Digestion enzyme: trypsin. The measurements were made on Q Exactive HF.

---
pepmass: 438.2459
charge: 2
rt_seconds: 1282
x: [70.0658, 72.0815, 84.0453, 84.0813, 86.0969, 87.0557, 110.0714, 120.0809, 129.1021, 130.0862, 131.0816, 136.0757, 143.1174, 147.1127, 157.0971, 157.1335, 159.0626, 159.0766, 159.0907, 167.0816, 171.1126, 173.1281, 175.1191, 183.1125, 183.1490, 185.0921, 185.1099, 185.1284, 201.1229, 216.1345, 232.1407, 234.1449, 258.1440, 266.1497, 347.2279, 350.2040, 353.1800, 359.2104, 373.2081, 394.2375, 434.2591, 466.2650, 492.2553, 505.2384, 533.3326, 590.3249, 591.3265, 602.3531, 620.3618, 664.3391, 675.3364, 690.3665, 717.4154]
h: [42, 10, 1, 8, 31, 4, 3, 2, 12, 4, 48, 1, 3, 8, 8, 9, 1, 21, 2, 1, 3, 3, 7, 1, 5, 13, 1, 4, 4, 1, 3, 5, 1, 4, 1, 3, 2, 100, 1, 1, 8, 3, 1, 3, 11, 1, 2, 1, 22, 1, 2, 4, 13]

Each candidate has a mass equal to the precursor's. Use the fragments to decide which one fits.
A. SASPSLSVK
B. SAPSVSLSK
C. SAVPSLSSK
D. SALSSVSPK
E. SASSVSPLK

B
How many b and y ions match? 5 for A, 9 for B, 7 for C, 4 for D and 4 for E.

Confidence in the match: very high, 99%
Labelled peaks:
m/z 147.1127: y1
m/z 234.1449: y2
m/z 347.2279: y3
m/z 434.2591: y4
m/z 533.3326: y5
m/z 620.3618: y6
m/z 717.4154: y7
m/z 359.2104: y7²⁺
m/z 159.0766: b2
m/z 129.1021: y1-H2O
m/z 130.0862: y1-NH3
m/z 216.1345: y2-H2O
m/z 602.3531: y6-H2O
m/z 350.2040: y7-H2O²⁺
m/z 131.0816: a2
m/z 157.0971: internal-PS-CO
m/z 167.0816: internal-PS-H2O
m/z 173.1281: internal-SL-CO
m/z 183.1125: internal-SL-H2O
m/z 185.0921: internal-PS
m/z 201.1229: internal-SL
m/z 70.0658: Imm-P
m/z 72.0815: Imm-V
m/z 84.0813: Imm-K-NH3
m/z 86.0969: Imm-L/I